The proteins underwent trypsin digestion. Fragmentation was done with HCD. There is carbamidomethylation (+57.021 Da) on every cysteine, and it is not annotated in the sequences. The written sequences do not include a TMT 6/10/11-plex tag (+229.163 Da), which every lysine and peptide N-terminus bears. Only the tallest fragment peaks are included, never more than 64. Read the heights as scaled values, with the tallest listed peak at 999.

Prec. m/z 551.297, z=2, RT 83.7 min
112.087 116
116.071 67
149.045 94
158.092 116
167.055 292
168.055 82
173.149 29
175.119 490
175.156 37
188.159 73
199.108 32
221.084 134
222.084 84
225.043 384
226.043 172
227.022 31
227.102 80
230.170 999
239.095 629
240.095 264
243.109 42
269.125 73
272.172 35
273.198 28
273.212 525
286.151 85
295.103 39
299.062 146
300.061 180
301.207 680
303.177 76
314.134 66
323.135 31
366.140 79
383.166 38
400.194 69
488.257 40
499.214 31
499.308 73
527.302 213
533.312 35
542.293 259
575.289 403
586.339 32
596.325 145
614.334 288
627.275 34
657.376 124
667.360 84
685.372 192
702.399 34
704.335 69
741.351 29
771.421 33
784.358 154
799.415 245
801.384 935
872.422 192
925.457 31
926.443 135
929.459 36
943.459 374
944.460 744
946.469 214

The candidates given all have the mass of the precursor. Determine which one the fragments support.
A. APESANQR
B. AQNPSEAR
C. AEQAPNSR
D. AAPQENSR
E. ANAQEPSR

A, sequence APESANQR.

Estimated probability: 0.99
Identified fragments:
intact tag: 230.170
y7+: 801.384
b1+: 301.207
a1+: 273.212
y1+: 175.119
y5+: 575.289
b4+: 614.334
p-H2O++: 542.293
b6+: 799.415
b3+: 527.302
b5+: 685.372
y7-NH3+: 784.358
b4-H2O+: 596.325
a5+: 657.376
y1-NH3+: 158.092
imm. R-NH3: 112.087
y2-NH3+: 286.151
b5-H2O+: 667.360
internal PE: 227.102
y2+: 303.177
a3+: 499.308
y6+: 704.335
y3-NH3+: 400.194
internal PES: 314.134
internal NQ: 243.109
y4+: 488.257
internal PESANQ: 627.275
a6+: 771.421
internal PE-CO: 199.108
a4+: 586.339
internal PESAN: 499.214